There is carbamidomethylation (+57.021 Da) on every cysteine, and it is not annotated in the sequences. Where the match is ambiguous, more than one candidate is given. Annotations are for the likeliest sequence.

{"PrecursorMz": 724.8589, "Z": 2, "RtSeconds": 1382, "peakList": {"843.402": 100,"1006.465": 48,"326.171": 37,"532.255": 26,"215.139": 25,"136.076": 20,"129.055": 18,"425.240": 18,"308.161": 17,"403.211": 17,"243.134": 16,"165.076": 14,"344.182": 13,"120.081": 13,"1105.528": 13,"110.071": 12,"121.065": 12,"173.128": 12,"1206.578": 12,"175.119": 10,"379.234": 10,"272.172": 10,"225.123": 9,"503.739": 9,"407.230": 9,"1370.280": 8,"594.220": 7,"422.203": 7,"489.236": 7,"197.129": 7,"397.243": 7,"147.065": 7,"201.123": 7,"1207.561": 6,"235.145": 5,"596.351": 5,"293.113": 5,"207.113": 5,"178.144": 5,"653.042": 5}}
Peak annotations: 136.076 immonium Y | 173.128 int. TV-CO | 175.119 y1 | 197.129 int. PV | 201.123 int. TV | 215.139 a2 | 225.123 b2-H2O | 243.134 b2 | 326.171 b3-H2O | 344.182 b3 | 403.211 y3 | 422.203 y7++ | 425.240 b4-H2O | 503.739 y8++ | 532.255 y4 | 843.402 y7 | 1006.465 y8 | 1105.528 y9 | 1206.578 y10
Likeliest peptide: ELTVYPVDEPMR [0.99]
Formula: C64H101N15O21S
Theoretical neutral mass: 1447.7017 Da
Mass error: +1.1 ppm
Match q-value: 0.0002
Measured neutral mass: 1447.703 Da
Order not fixed by the main ion series: E1-L2, P6-D8, P10-M11

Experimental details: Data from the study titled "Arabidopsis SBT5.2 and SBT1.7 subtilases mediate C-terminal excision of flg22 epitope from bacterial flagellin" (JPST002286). Sample conditions: organism: Arabidopsis thaliana; strain: Columbia; material: native 2D gel piece of submerged culture medium; genotype: wild type; medium: B5 liquid medium with 1% sucrose; extract: in-gel Lys-C/trypsin digest. Protease used: trypsin. Acquired on Q Exactive with HCD.